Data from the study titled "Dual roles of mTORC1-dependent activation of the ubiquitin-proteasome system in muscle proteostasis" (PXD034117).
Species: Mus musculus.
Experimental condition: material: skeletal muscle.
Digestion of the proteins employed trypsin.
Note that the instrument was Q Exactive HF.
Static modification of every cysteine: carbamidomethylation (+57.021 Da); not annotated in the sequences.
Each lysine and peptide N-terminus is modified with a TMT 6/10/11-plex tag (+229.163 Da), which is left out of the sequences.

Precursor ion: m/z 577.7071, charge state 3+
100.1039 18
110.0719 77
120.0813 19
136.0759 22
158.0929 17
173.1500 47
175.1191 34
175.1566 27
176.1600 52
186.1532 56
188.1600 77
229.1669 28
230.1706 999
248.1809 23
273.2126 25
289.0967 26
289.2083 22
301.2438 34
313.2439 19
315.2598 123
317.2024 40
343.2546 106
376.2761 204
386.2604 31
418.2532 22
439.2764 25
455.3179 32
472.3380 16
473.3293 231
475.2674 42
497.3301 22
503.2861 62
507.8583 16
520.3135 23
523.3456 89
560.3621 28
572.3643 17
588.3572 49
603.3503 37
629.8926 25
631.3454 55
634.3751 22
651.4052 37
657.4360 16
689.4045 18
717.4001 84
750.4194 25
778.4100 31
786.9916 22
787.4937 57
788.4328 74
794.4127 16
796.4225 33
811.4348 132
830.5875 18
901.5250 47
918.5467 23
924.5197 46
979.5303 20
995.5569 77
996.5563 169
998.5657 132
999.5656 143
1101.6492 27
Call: STGIEAIKPK [99%]
Modifications: only the fixed ones
Formula: C70[13C]12H142N15[15N]3O21
Calculated mass: 1730.0911 Da
Explained intensity: 47%
Source protein: Complement factor H (Cfh, P06909)
Position in protein: 757-766
Measured neutral mass: 1730.099 Da
Order taken from the database: none
Fragment ions: 230.1706: cleaved tag | 289.2083: a(1) | 317.2024: b(1) | 376.2761: y(1) | 418.2532: b(2) | 455.3179: y(2)-H2O | 472.3380: y(4) 2+ | 473.3293: y(2) | 475.2674: b(3) | 507.8583: y(5) 2+ | 560.3621: a(4) | 588.3572: b(4) | 629.8926: b(8) 2+ | 657.4360: y(8) 2+ | 689.4045: a(5) | 717.4001: b(5) | 788.4328: b(6) | 830.5875: y(3) | 901.5250: b(7)